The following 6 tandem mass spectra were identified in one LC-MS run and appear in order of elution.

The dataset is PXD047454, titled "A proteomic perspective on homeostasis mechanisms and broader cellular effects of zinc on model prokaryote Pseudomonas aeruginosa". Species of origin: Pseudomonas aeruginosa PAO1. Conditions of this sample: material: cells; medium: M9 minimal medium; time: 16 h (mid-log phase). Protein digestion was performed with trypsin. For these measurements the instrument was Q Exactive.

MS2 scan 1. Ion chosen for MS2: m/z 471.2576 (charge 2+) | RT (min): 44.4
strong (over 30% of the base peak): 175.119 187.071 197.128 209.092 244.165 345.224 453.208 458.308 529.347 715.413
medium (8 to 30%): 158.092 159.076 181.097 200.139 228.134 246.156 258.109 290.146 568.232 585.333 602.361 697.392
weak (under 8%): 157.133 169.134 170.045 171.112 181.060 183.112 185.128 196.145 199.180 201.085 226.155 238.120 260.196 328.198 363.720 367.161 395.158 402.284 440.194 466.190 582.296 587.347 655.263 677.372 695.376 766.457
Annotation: 175.119 y1+, 246.156 y2+, 345.224 y3+, 458.308 y4+, 529.347 y5+, 715.413 y7+, 158.092 y1-NH3+, 328.198 y3-NH3+, 697.392 y7-H2O+, 209.092 b2-H2O+, 395.158 b4-H2O+, 466.190 b5-H2O+, 157.133 AI-CO internal, 159.076 GE-CO internal, 171.112 VA internal, 185.128 AI internal, 187.071 GE internal, 201.085 EA internal, 258.109 GEA internal
Peptide candidates:
- EPGEAIVAR [0.99]

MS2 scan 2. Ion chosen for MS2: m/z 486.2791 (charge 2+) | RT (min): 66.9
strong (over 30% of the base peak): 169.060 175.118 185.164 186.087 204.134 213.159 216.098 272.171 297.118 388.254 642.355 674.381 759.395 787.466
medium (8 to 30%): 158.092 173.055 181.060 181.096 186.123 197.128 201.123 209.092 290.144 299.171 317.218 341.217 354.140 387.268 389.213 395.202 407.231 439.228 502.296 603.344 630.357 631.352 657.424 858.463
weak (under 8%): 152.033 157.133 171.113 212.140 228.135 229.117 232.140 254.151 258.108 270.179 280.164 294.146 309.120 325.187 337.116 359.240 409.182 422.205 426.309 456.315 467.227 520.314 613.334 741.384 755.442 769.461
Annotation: 175.118 y1+, 290.144 y2+, 389.213 y3+, 502.296 y4+, 630.357 y5+, 759.395 y6+, 858.463 y7+, 213.159 b2+, 158.092 y1-NH3+, 741.384 y6-H2O+, 185.164 a2+, 341.217 QLV internal
Peptide candidates:
- IVEQLVDR [0.99]

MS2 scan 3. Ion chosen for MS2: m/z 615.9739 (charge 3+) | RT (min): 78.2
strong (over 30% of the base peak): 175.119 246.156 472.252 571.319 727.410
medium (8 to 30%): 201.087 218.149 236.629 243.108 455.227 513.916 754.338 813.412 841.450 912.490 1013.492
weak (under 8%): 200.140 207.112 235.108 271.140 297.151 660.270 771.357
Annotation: 175.119 y1+, 246.156 y2+, 472.252 y4+, 236.629 y4++, 571.319 y5+, 727.410 y7+, 841.450 y8+, 912.490 y9+, 771.357 b7+, 455.227 y4-NH3+, 754.338 b7-NH3+, 201.087 AE internal, 207.112 AY-CO internal, 235.108 AY internal, 243.108 NQ internal, 271.140 NGV internal
Peptide candidates:
- EKNQAEAYANGVVPEAR [0.99]

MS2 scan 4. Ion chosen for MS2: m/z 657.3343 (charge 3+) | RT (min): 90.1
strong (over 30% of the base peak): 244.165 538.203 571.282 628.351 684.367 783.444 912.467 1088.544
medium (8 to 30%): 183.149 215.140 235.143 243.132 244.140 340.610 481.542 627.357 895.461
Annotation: 244.165 y2+, 895.461 y8+, 571.282 b5+, 684.367 b6+
Peptide candidates:
- RVEADLVEYGTVEQHPK [0.90]

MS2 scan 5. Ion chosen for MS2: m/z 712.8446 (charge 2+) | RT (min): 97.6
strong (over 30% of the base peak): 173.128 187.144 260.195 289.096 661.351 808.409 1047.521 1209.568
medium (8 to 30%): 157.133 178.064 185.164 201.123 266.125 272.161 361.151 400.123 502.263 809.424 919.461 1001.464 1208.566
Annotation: 260.195 y2+, 661.351 y6+, 808.409 y7+, 201.123 b2+, 361.151 b3+, 919.461 y8-NH3+, 1047.521 y9-NH3+, 173.128 a2+, 289.096 C(cam)Q internal
Peptide candidates:
- SLC(cam)QQFGTQDLK [0.90]

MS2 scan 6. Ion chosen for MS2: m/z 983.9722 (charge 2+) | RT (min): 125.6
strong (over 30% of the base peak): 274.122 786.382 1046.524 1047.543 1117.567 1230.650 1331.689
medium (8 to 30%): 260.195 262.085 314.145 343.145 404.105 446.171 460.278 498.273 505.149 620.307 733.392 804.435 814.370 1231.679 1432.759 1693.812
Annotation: 260.195 y2+, 460.278 y4+, 620.307 y5+, 733.392 y6+, 804.435 y7+, 1046.524 y10+, 1117.567 y11+, 1230.650 y12+, 1331.689 y13+, 1432.759 y14+, 1693.812 y16+, 274.122 b2+, 262.085 C(cam)T internal, 314.145 AGGQ internal
Peptide candidates:
- IC(cam)C(cam)TTTIAGGQAIC(cam)EALK [0.99]